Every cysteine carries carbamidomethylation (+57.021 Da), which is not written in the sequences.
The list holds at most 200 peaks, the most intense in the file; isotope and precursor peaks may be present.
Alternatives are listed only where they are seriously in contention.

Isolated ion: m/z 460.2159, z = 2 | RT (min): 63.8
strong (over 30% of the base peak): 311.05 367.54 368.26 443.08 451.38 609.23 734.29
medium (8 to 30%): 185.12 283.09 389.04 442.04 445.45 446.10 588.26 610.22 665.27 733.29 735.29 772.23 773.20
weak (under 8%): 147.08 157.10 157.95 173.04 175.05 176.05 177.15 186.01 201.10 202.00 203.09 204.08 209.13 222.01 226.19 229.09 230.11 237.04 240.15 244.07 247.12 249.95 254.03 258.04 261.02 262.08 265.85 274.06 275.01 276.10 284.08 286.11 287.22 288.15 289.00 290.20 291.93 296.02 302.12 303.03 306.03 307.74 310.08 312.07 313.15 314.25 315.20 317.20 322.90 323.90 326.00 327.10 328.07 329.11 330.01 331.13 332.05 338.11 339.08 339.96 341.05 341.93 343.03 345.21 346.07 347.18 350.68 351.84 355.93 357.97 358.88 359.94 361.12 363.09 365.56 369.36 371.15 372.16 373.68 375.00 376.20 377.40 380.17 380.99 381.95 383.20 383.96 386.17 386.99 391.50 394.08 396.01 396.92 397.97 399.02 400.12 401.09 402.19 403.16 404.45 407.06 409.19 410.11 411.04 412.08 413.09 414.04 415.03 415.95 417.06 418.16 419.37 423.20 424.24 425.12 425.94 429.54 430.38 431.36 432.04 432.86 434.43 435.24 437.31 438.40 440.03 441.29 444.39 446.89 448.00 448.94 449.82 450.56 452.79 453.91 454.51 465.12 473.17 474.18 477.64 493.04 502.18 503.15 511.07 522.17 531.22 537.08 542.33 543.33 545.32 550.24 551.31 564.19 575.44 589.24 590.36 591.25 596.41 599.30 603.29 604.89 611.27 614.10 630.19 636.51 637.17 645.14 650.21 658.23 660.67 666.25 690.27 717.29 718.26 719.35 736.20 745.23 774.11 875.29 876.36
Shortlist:
1. FM(diox)SLFDK (0.90)
Modified residues: dioxidation on M2
Formula: C42H62N8O13S
Explained intensity: 22%
Source protein: Uncharacterized protein YdcH (ydcH, P0ACW6)
Location: 19-25
Organism: Escherichia coli
Order taken from the database: D6-K7
Assignments: {"262.08": "y2", "283.09": "a2", "311.05": "b2", "397.97": "b3", "399.02": "b3 13C", "409.19": "y3", "410.11": "y3 13C", "451.38": "precursor-H2O^2", "522.17": "y4", "609.23": "y5", "610.22": "y5 13C", "772.23": "y6"}

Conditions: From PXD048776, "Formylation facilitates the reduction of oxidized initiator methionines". In terms of species, the sample is from Escherichia coli. Experimental condition: method: C18 nanoLC, Orbitrap Fusion Lumos, positive mode, DDA CID. Digestion protease: trypsin. Frag. method: CID. Low-resolution MS/MS; allow 0.5 m/z on fragment masses.